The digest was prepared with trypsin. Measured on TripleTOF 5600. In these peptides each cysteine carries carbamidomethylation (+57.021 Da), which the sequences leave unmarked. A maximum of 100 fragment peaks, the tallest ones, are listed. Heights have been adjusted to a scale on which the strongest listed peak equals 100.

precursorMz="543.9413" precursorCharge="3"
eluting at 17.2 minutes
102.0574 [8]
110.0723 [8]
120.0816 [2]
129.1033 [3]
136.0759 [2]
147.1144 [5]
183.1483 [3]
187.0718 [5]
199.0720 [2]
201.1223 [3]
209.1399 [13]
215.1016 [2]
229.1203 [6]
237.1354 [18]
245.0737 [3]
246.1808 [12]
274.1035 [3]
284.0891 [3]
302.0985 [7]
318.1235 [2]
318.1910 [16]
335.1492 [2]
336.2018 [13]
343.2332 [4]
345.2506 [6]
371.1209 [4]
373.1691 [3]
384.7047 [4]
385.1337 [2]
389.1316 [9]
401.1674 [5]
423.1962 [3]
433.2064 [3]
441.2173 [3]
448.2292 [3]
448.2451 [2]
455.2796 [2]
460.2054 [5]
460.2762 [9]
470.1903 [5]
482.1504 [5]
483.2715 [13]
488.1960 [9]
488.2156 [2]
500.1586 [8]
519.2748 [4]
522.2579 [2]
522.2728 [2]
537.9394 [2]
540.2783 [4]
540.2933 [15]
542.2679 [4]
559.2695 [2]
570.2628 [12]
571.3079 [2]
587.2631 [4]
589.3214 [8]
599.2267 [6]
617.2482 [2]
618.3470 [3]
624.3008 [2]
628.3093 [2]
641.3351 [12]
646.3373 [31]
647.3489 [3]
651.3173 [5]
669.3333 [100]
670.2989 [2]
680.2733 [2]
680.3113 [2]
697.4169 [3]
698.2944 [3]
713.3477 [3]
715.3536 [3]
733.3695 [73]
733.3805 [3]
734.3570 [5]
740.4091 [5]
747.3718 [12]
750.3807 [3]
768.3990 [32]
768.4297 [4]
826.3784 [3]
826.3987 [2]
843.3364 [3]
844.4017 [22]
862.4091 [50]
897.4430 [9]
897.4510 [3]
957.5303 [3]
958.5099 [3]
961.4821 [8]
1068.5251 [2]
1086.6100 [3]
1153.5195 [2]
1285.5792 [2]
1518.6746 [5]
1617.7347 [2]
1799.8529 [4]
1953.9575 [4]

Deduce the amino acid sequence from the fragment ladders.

At charge 3+, a precursor m/z of 543.9413 gives a neutral mass of 1628.802 Da.

The y-ion series, read from the C-terminus, with a start of 19.018 (water plus a proton):
y1 147.1144: +128.0966 = K
y2 246.1808: +99.0664 = V
y3 345.2506: +99.0698 = V
y4 460.2762: +115.0256 = D
y5 589.3214: +129.0452 = E
y6 646.3373: +57.0159 = G
y7 733.3695: +87.0322 = S
y8 862.4091: +129.0396 = E
y9 961.4821: +99.0730 = V
Subtract the last y ion from the whole peptide (MH+): 668.33 = an unread stretch

Take a proton (1.007) as the start and read the b series from the N-terminus:
b2 237.1354: +236.1281 = a gap (could be H + V, in either order)
b3 336.2018: +99.0664 = V
b4 483.2715: +147.0697 = F
b5 540.2933: +57.0218 = G
b6 669.3333: +129.0400 = E
b7 768.3990: +99.0657 = V
b8 897.4430: +129.0440 = E
b? 1285.5792: +388.1362 = an unread stretch
What remains between the final b ion and the whole peptide (MH+, less water)? 326.22 = an unread stretch

Sequence with mass gaps: {236.1281}VFGEVESGEDVVK.

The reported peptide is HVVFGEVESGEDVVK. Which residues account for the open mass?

- HV: calculated 236.127, observed 236.1281
Total: 1628.805 Da calculated, 1628.802 Da from the precursor.

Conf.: almost certain
Marked peaks: 110.0723 [imm H], 120.0816 [imm F], 129.1033 [y1-H2O], 147.1144 [y1], 187.0718 [internal-GE], 209.1399 [a2], 215.1016 [internal-DV], 237.1354 [b2], 246.1808 [y2], 274.1035 [internal-ESG], 284.0891 [internal-GED-H2O], 302.0985 [internal-GED], 318.1910 [b3-H2O], 336.2018 [b3], 345.2506 [y3], 373.1691 [internal-VESG], 384.7047 [b7++], 389.1316 [internal-SGED], 401.1674 [internal-GEDV], 423.1962 [y8-NH3++], 433.2064 [internal-VFGE], 460.2762 [y4], 483.2715 [b4], 522.2728 [b5-H2O], 537.9394 [parent-H2O+++], 540.2933 [b5], 571.3079 [y5-H2O], 589.3214 [y5], 641.3351 [a6], 646.3373 [y6], 651.3173 [b6-H2O], 669.3333 [b6], 715.3536 [y7-H2O], 733.3695 [y7], 740.4091 [a7], 750.3807 [b7-H2O], 768.3990 [b7], 844.4017 [y8-H2O], 862.4091 [y8], 897.4430 [b8], 961.4821 [y9], 1285.5792 [b12]